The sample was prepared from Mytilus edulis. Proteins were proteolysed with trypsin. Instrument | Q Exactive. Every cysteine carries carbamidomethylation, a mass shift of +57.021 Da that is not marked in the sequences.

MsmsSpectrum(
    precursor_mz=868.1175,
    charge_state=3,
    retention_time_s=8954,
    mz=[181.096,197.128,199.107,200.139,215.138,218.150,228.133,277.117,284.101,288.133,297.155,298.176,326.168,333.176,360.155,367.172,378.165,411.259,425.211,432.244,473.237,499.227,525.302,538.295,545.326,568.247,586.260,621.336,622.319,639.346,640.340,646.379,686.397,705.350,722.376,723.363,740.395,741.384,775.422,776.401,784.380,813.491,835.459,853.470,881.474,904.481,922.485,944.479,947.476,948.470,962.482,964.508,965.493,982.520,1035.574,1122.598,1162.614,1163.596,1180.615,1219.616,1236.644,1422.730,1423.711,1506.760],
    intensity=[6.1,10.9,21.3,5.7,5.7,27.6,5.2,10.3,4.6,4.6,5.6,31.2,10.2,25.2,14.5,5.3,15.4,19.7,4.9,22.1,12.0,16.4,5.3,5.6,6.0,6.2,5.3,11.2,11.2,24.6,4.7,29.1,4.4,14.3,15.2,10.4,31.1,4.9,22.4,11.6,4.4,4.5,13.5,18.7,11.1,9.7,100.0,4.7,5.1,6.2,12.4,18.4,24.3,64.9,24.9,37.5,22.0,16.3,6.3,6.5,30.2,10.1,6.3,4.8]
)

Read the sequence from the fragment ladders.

The neutral mass of the precursor (m/z 868.1175, 3+) is 2601.331 Da.

Start at 19.018 (water plus a proton) and follow the y series from the C-terminus:
y2 218.150: +199.132 = a mass that would fit A + K
y3 333.176: +115.026 = D
y4 432.244: +99.068 = V
y5 545.326: +113.082 = L/I
y6 646.379: +101.053 = T
y7 775.422: +129.043 = E
y8 922.485: +147.063 = F
y9 1035.574: +113.089 = L/I
y10 1122.598: +87.024 = S
y11 1236.644: +114.046 = N
y12 1422.730: +186.086 = W
Going from the last y ion to the whole peptide (MH+): 1179.61 = an unassigned stretch

b ladder from the N-terminus, baseline proton = 1.007:
b2 199.107: +198.100 = a mass that would fit P + T
b3 298.176: +99.069 = V
b4 411.259: +113.083 = L/I
b5 525.302: +114.043 = N
b6 639.346: +114.044 = N
b7 740.395: +101.049 = T
b8 853.470: +113.075 = L/I
b9 982.520: +129.050 = E
b11 1180.615: +198.095 = a mass that would fit P + T

What the steps support is [198.100 Da]VLNNTLE[198.095 Da]WNSLFETLVD[199.132 Da]; they leave the rest open. Leu and Ile weigh the same, so both are written L.

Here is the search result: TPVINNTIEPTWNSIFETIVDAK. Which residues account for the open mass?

TP accounts for the 198.100 gap (calc. 198.100).
PT accounts for the 198.095 gap (calc. 198.100).
AK accounts for the 199.132 gap (calc. 199.132).
The peptide's calculated mass is 2601.333 Da.

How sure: very high
Matched peaks: b2-H2O+ = 181.096, int. PV = 197.128, b2+ = 199.107, y2-H2O+ = 200.139, int. TI = 215.138, y2+ = 218.150, int. IN = 228.133, int. FE = 277.117, int. TW = 288.133, b3+ = 298.176, y3+ = 333.176, int. FET-H2O = 360.155, int. FET = 378.165, b4+ = 411.259, y4+ = 432.244, int. PTWN = 499.227, b5+ = 525.302, int. PVINN = 538.295, y5+ = 545.326, int. PTWNS = 586.260, b6-H2O+ = 621.336, b6-NH3+ = 622.319, b6+ = 639.346, y6+ = 646.379, b7-H2O+ = 722.376, b7-NH3+ = 723.363, b7+ = 740.395, y7+ = 775.422, b8-H2O+ = 835.459, b8+ = 853.470, y8-H2O+ = 904.481, y8+ = 922.485, b9-H2O+ = 964.508, b9-NH3+ = 965.493, b9+ = 982.520, y9+ = 1035.574, y10+ = 1122.598, b11-H2O+ = 1162.614, b11-NH3+ = 1163.596, b11+ = 1180.615, y11-NH3+ = 1219.616, y11+ = 1236.644, y12+ = 1422.730